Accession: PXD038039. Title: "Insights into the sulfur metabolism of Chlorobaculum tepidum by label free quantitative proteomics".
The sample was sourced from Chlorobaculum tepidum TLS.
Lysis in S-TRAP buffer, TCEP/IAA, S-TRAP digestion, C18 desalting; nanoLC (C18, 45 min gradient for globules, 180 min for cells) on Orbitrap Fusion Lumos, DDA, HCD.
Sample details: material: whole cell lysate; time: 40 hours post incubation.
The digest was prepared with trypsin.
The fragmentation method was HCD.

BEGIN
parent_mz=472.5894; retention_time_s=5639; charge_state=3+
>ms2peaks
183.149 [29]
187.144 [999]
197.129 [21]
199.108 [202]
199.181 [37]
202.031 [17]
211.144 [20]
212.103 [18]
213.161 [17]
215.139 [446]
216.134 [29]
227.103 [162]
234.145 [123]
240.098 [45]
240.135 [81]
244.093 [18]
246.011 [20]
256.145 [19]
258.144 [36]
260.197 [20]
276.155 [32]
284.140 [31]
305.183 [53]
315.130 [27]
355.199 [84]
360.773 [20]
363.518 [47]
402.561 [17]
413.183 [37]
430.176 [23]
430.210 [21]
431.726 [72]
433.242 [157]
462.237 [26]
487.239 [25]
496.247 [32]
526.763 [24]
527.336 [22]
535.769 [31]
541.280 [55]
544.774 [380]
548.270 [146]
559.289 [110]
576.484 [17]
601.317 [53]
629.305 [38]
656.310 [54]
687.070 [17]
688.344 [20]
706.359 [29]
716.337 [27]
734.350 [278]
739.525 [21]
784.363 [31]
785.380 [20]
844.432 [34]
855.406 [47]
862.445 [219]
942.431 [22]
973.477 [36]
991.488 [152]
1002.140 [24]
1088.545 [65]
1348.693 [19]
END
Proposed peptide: TLIPEKWDGAASK
ID confidence: firm, 99%
Modifications: none; Calculated monoisotopic mass: 1414.7456 Da; Cleavages seen: 9 of 12; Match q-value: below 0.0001; From protein: UDP-N-acetylglucosamine 2-epimerase, putative (CT2095, Q8KAR1); Species: Chlorobaculum tepidum; Measured neutral mass: 1414.746 Da; Order not fixed by the main ion series: T1-L2, G9-A10, S12-K13
Ions assigned: 187.144 a2, 215.139 b2, 544.774 y10(2+), 734.350 y7, 862.445 y8, 199.108 PE-CO internal, 227.103 PE internal, 433.242 y5, 991.488 y9, 548.270 y6, 234.145 y2, 355.199 PEK internal, 240.135 EK-H2O internal, 431.726 y8(2+), 1088.545 y10, 541.280 PEKW internal, 656.310 PEKWD internal, 305.183 y3, 601.317 y11(2+), 363.518 y10(3+), 258.144 EK internal, 973.477 y9-H2O, 844.432 y8-H2O, 496.247 y9(2+), 535.769 y10-H2O(2+), 216.134 y2-H2O, 183.149 IP-CO internal, 315.130 DGAA internal, 716.337 y7-H2O, 487.239 y9-H2O(2+), 430.176 WDGA internal, 197.129 b2-H2O, 430.210 KWD internal, 211.144 IP internal, 244.093 DGA internal